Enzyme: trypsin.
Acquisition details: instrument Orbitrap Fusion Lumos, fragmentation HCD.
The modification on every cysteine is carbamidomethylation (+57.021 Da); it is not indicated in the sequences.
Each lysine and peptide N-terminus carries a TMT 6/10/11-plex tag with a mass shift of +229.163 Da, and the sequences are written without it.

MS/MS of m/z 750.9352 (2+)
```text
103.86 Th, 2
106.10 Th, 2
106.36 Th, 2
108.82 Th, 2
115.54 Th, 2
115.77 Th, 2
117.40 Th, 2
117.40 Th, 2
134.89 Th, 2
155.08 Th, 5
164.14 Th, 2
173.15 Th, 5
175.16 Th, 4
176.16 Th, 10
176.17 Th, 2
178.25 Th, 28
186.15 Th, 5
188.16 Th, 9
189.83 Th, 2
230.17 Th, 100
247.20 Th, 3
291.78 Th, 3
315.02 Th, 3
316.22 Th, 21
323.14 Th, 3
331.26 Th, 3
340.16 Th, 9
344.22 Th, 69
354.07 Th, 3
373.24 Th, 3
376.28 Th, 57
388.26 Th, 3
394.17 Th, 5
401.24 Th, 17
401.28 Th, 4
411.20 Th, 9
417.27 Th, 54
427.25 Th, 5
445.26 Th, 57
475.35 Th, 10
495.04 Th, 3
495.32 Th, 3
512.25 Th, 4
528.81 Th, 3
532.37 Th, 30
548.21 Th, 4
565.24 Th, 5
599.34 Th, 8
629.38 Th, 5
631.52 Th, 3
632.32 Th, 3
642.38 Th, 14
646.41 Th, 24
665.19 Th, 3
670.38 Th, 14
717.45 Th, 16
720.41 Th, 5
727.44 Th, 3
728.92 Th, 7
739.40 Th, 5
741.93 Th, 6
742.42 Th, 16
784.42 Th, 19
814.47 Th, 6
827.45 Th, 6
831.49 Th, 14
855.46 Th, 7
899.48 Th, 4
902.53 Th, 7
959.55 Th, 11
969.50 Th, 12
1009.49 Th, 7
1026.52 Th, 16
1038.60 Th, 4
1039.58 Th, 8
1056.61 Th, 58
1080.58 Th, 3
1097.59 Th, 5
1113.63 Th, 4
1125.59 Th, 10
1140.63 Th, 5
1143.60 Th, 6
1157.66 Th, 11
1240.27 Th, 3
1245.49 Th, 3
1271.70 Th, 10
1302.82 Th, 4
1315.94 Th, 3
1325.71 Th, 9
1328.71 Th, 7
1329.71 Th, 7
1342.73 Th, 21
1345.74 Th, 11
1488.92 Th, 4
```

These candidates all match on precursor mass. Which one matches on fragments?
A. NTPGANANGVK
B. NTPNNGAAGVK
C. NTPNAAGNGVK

Answer A: NTPGANANGVK. Matched b and y ions per candidate: 20 for A, 12 for B and 14 for C.

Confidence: 0.99
Ion assignments: int. PG = 155.08 | cleaved tag = 230.17 | a_1 = 316.22 | int. PGAN = 340.16 | b_1 = 344.22 | y_1 = 376.28 | int. PGANA = 411.20 | a_2 = 417.27 | b_2-H2O = 427.25 | b_2 = 445.26 | y_2 = 475.35 | y_9^2 = 528.81 | y_3 = 532.37 | b_4 = 599.34 | y_4-NH3 = 629.38 | a_5 = 642.38 | y_4 = 646.41 | b_5 = 670.38 | y_5 = 717.45 | precursor-H2O^2 = 741.93 | precursor-NH3^2 = 742.42 | b_6 = 784.42 | y_6-NH3 = 814.47 | y_6 = 831.49 | b_7 = 855.46 | y_7 = 902.53 | y_8 = 959.55 | b_8 = 969.50 | b_9-NH3 = 1009.49 | b_9 = 1026.52 | y_9-NH3 = 1039.58 | y_9 = 1056.61 | a_10 = 1097.59 | b_10 = 1125.59 | y_10-NH3 = 1140.63 | y_10 = 1157.66